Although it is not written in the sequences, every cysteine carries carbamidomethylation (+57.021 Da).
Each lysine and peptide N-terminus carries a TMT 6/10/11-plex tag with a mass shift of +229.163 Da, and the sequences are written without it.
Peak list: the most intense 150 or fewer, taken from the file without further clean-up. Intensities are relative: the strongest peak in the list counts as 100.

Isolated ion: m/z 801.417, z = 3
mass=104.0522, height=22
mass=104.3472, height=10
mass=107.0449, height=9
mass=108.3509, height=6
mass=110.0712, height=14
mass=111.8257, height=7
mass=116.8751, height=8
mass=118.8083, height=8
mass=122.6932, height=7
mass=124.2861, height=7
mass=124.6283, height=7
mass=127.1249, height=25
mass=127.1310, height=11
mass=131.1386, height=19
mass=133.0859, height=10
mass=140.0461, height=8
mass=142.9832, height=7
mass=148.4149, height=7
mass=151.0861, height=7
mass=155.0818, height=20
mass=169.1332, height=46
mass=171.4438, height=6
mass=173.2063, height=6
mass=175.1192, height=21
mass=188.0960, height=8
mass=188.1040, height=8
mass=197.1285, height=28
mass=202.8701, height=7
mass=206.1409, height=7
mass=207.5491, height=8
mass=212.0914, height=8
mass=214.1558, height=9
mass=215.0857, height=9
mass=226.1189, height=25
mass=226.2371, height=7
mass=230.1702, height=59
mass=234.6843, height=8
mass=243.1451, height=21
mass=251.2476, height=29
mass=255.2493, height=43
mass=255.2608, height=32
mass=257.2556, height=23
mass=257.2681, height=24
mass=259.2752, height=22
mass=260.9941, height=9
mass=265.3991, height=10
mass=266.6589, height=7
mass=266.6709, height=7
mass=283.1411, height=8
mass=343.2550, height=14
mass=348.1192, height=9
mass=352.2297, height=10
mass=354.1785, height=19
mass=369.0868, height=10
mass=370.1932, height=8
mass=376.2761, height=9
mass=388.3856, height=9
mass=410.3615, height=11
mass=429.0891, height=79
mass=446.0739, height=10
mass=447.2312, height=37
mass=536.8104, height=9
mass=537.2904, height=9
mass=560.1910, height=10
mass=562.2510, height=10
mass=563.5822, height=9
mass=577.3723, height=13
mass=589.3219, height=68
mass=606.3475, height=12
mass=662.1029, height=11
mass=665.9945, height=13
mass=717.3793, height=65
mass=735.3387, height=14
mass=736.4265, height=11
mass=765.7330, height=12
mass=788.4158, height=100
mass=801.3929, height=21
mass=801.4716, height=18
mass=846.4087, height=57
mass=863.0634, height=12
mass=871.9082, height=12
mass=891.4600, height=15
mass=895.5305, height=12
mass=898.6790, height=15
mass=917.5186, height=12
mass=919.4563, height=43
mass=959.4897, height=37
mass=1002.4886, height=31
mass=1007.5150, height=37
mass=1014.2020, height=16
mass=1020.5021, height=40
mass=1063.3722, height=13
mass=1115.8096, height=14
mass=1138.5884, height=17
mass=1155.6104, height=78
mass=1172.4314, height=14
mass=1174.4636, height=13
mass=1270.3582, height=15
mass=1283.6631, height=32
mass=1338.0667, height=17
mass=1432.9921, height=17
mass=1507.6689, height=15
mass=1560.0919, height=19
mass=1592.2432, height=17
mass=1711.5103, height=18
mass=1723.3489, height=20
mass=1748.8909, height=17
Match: IMDQAMTVGAPVIGLNDSGGAR, probability 0.99
Modified residues: only the fixed ones
Chemical formula: C98[13C]4H173N28[15N]O33S2
Monoisotopic mass: 2401.2297 Da
Explained intensity: 41%
Cleavages seen: 13 of 21
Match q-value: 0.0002
Organism: Cyprinodon variegatus
Precursor neutral mass: 2401.229 Da
Stretches of unproven order: M2-D3, G9-A10, P11-V12, G14-N16, S18-A21
Fragment annotation: 175.1192 -> y_1, 447.2312 -> y_5, 562.2510 -> y_6, 846.4087 -> y_9, 959.4897 -> y_10, 1155.6104 -> y_12, 1283.6631 -> y_14, 343.2550 -> b_1, 589.3219 -> b_3, 717.3793 -> b_4, 788.4158 -> b_5, 919.4563 -> b_6, 1020.5021 -> b_7, 1138.5884 -> y_12-NH3, 1002.4886 -> b_7-H2O, 891.4600 -> a_6, 226.1189 -> internal-GAP, 104.0522 -> imm. M, 230.1702 -> cleaved tag, 127.1249 -> reporter ion, 127.1310 -> reporter ion, 131.1386 -> reporter ion

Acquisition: Taxon: Cyprinodon variegatus. Recorded for this sample: run type: fraction series; material: liver; sex: male; TMT mix: 5 ethinyl estradiol 100 ng/L pools and 5 solvent control (DMSO) pools; time: 7 days exposure. The proteins were cleaved with trypsin. Analysis was carried out on LTQ Orbitrap Elite.